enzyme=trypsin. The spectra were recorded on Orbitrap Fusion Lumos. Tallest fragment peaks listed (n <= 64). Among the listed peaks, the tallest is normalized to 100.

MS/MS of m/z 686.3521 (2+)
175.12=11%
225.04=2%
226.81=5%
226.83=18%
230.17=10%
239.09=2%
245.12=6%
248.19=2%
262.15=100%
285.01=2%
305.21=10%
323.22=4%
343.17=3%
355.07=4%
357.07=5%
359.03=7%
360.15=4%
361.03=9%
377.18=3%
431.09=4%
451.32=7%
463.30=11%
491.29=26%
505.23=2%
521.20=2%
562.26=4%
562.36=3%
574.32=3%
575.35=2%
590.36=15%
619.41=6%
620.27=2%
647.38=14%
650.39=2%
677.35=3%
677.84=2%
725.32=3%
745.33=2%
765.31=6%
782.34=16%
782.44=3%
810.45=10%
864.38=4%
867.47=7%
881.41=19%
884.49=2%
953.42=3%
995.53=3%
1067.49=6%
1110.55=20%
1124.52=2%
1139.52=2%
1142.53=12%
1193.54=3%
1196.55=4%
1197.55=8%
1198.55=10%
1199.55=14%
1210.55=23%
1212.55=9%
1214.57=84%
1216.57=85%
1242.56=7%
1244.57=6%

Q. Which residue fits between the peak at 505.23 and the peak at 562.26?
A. The gap comes to 57.03. The residue that fits is glycine (G), residue mass 57.02.

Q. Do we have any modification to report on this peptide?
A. Yes (a TMTpro tag on the N-terminus).

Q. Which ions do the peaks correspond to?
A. 262.15 [y2], 491.29 [b1], 1110.55 [b7], 881.41 [y8], 782.34 [y7], 590.36 [b2], 647.38 [b3], 463.30 [a1], 175.12 [y1], 810.45 [b4], 305.21 [intact tag], 867.47 [b5], 245.12 [y2-NH3], 765.31 [y7-NH3], 562.26 [y5], 360.15 [y3-NH3], 864.38 [y8-NH3], 725.32 [y6], 677.35 [precursor-H2O++], 377.18 [y3], 562.36 [a2], 995.53 [b6], 505.23 [y4], 677.84 [precursor-NH3++]

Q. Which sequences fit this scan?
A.
1. (tmtpro)-WVGYGQDSR - very strong

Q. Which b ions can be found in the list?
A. b1, b2, b3, b4, b5, b6 and b7.

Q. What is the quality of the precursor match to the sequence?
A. We calculate m/z 686.3525, so the error is -0.5 ppm.